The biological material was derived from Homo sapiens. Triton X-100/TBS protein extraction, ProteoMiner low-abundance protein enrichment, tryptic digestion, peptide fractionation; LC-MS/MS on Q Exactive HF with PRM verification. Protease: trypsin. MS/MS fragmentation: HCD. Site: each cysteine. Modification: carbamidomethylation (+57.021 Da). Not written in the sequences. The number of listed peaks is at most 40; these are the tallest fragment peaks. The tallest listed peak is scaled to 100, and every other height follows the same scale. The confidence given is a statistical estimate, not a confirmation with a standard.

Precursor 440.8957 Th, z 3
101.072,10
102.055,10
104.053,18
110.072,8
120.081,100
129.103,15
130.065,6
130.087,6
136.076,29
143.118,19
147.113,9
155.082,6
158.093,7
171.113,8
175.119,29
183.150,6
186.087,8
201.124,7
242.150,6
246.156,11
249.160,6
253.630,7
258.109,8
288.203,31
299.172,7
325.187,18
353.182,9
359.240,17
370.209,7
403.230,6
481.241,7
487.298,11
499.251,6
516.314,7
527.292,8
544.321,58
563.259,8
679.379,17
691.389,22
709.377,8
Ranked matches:
1. EAGLQMFGQLAR | almost certain, 99%
PTMs: none; Precursor mass error: -0.3 ppm; Bond coverage: 8 of 11; Organism: Homo sapiens; Residues whose order the peaks leave open: E1-G3, L4-Q5
Fragment matches:
101.072,10 imm(Q)
102.055,10 a1
104.053,18 imm(M)
110.072,8 unassigned
120.081,100 imm(F)
129.103,15 unassigned
130.065,6 unassigned
130.087,6 unassigned
136.076,29 unassigned
143.118,19 int(GL-CO)
147.113,9 unassigned
155.082,6 unassigned
158.093,7 y1-NH3
171.113,8 int(GL)
175.119,29 y1
183.150,6 unassigned
186.087,8 int(GQ)
201.124,7 unassigned
242.150,6 int(LQ)
246.156,11 y2
249.160,6 unassigned
253.630,7 unassigned
258.109,8 b3
288.203,31 unassigned
299.172,7 int(GLQ)
325.187,18 unassigned
353.182,9 b4-H2O
359.240,17 y3
370.209,7 int(AGLQ)
403.230,6 unassigned
481.241,7 b5-H2O
487.298,11 y4
499.251,6 b5
516.314,7 unassigned
527.292,8 y5-NH3
544.321,58 y5
563.259,8 unassigned
679.379,17 unassigned
691.389,22 y6
709.377,8 unassigned